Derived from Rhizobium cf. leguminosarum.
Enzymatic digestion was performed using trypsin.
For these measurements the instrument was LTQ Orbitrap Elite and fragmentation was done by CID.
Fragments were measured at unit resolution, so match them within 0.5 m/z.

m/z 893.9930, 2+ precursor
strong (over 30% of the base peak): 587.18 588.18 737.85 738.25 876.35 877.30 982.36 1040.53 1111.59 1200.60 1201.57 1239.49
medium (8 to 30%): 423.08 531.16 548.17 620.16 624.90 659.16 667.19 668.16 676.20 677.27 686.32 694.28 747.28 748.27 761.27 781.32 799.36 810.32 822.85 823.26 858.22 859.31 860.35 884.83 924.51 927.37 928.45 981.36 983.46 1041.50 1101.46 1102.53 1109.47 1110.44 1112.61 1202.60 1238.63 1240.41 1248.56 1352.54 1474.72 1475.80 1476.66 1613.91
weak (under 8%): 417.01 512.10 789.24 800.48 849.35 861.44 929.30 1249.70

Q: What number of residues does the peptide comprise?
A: 17 amino acid residues.

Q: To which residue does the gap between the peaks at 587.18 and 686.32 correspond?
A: The spacing of 99.14 matches valine (V), whose residue mass is 99.07.

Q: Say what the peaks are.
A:
587.18: y5
686.32: y6
799.36: y7
927.37: y8
1040.53: y9
1111.59: y10
1248.56: y11
624.90: y11^2
1474.72: y13
737.85: y13^2
822.85: y15^2
676.20: b7
747.28: b8
860.35: b9
1101.46: b11
1200.60: b12
781.32: y7-H2O
849.35: y16-H2O^2
884.83: prec-H2O^2
588.18: y5 isotope
748.27: b8 isotope
800.48: y7 isotope
861.44: b9 isotope
928.45: y8 isotope
1041.50: y9 isotope
1102.53: b11 isotope
1112.61: y10 isotope
1201.57: b12 isotope
1249.70: y11 isotope
1475.80: y13 isotope

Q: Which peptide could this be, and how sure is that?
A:
#1 AAGLPEHAIQLVPVTDR, very high, 99%

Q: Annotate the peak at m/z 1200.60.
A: The signal at m/z 1200.60 corresponds to b12, namely the first 12 residues (AAGLPEHAIQLV), charge 1+.

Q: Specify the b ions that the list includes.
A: b7, b8, b9, b11 and b12.